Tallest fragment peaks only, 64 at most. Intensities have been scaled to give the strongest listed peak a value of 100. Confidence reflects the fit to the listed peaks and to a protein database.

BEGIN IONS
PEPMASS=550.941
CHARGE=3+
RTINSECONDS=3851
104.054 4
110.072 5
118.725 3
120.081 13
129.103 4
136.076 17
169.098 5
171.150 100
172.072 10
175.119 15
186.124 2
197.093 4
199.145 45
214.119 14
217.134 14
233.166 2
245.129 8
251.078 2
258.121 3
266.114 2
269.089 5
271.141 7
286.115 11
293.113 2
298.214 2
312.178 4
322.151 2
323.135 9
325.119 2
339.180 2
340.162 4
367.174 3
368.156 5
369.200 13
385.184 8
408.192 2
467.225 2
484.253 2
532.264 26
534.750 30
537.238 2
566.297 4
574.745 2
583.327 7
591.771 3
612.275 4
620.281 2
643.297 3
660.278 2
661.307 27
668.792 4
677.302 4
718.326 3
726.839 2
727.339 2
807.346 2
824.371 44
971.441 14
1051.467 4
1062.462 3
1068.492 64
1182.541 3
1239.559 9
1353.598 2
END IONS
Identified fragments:
  175.12 y1 +R
  312.18 y2 +H
  369.20 y3 +G
  532.26 y4 +Y
  661.31 y5 +E
  824.37 y6 +Y
  971.44 y7 +F
  1068.49 y8 +P
  534.75 y8 2+
  1182.54 y9 +N
  591.77 y9 2+
  1239.56 y10 +G
  620.28 y10 2+
  1353.60 y11 +N
  677.30 y11 2+
  726.84 y12 2+ +V
  199.15 b2 +VV
  298.21 b3 +V
  583.33 b6 +NGN
  258.12 y4-NH3 2+
  643.30 y5-H2O
  322.15 y5-H2O 2+
  807.35 y6-NH3
  1051.47 y8-NH3
  668.79 y11-NH3 2+
  718.33 y12-NH3 2+
  566.30 b6-NH3
  171.15 a2
  172.07 int NG
  186.12 int VN-CO
  214.12 int VN
  217.13 int PF-CO
  245.13 int PF
  271.14 int VNG
  286.12 int NGN
  293.11 int YE
  385.18 int VNGN
  408.19 int PFY
  537.24 int PFYE
  110.07 imm. H
  120.08 imm. F
  136.08 imm. Y
  727.34 y12 2+ isotope
Matches:
#1 VVVNGNPFYEYGHR 99%
Modified residues: none
Monoisotopic mass: 1649.7950 Da
Source protein: Galectin-4 (LGALS4, P56470)
Position in protein: 114-127
Stretches of unproven order: none

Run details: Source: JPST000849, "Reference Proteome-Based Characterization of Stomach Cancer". Sample species: Homo sapiens. Conditions of this sample: strain: SNU-16; material: cells; health: stomach cancer; fraction: fraction 6. Digest: trypsin. Acquisition: HCD on Q Exactive.